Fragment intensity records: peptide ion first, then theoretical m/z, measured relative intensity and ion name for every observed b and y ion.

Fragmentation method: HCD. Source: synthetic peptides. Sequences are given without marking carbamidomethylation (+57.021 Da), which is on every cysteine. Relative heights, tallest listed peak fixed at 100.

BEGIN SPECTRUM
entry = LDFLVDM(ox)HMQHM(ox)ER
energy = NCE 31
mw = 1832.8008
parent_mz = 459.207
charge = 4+
673.276 : 100 [y10^2]
623.742 : 73 [y9^2]
729.818 : 49 [y11^2]
229.118 : 45 [b2]
566.228 : 44 [y8^2]
492.711 : 32 [y7^2]
716.314 : 25 [y5]
588.256 : 24 [y4]
847.355 : 23 [y6]
376.187 : 21 [b3]
175.119 : 20 [y1]
451.197 : 13 [y3]
304.162 : 10 [y2]
486.881 : 10 [y11^3]
449.186 : 9 [y10^3]
984.414 : 6 [y7]
424.181 : 5 [y6^2]
377.821 : 5 [y8^3]
416.164 : 2 [y9^3]
489.271 : 2 [b4]
END SPECTRUM

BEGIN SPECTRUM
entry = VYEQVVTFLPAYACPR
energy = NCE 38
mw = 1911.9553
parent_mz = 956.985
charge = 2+
834.393 : 100 [y7]
1195.593 : 83 [y10]
1294.661 : 64 [y11]
263.139 : 58 [b2]
947.477 : 45 [y8]
1094.545 : 34 [y9]
520.240 : 25 [b4]
272.172 : 22 [y2]
392.182 : 21 [b3]
175.119 : 17 [y1]
503.239 : 14 [y4]
1393.730 : 13 [y12]
END SPECTRUM

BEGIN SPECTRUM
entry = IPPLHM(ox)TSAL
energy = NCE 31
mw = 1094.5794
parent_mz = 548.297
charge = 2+
885.450 : 100 [y8]
491.755 : 78 [y9^2]
211.144 : 46 [b2]
982.503 : 37 [y9]
132.102 : 37 [y1]
203.139 : 27 [y2]
675.313 : 23 [y6]
482.750 : 10 [b9^2]
788.397 : 10 [y7]
964.492 : 9 [b9]
403.715 : 5 [b7^2]
443.229 : 5 [y8^2]
893.455 : 5 [b8]
538.254 : 4 [y5]
308.197 : 4 [b3]
447.231 : 4 [b8^2]
290.171 : 4 [y3]
558.340 : 3 [b5]
705.375 : 3 [b6]
806.423 : 3 [b7]
394.702 : 2 [y7^2]
421.281 : 1 [b4]
END SPECTRUM